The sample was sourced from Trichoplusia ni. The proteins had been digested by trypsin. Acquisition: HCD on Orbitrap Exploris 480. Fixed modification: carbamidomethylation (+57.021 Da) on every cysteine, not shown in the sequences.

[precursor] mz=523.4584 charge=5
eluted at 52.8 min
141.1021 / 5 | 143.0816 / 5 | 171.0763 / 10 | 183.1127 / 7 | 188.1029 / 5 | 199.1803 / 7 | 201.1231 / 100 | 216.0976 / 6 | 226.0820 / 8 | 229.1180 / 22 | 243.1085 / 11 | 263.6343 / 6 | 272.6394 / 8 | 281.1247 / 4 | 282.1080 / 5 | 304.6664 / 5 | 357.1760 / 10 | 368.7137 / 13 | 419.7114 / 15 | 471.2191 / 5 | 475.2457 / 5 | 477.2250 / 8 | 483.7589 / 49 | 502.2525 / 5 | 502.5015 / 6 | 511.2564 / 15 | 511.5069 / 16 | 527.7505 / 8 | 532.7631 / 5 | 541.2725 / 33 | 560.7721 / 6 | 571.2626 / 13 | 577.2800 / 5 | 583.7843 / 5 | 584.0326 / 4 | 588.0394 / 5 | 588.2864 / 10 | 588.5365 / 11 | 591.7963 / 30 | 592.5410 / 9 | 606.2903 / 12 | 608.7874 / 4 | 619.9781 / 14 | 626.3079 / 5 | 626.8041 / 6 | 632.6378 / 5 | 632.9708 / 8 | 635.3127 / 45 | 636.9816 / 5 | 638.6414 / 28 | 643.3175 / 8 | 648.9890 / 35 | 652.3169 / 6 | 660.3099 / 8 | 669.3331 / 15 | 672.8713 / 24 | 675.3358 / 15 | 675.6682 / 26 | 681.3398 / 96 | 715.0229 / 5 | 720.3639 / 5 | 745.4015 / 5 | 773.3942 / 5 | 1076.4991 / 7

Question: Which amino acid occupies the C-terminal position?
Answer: Lysine, K.

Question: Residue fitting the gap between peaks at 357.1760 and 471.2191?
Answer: A difference of 114.0431 is observed; it matches asparagine (N), residue mass 114.0429.

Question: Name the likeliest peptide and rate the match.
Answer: DLQNTPSFRDGISTDTENRYRK [high]

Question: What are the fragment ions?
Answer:
| m/z | ion |
|---|---|
| 201.1231 | a2 |
| 681.3398 | y17 3+ |
| 483.7589 | y7 2+ |
| 635.3127 | y10 2+ |
| 648.9890 | y16 3+ |
| 541.2725 | y8 2+ |
| 591.7963 | y9 2+ |
| 229.1180 | b2 |
| 619.9781 | y15 3+ |
| 368.7137 | y5 2+ |
| 243.1085 | QN internal |
| 357.1760 | b3 |
| 660.3099 | PSFRDG internal |
| 626.8041 | y10-NH3 2+ |
| 216.0976 | NT internal |
| 471.2191 | b4 |
| 715.0229 | y18 3+ |
| 475.2457 | y7-NH3 2+ |
| 532.7631 | y8-NH3 2+ |
| 626.3079 | y10-H2O 2+ |
| 720.3639 | y12 2+ |
| 188.1029 | NT-CO internal |

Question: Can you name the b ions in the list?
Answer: b2, b3 and b4.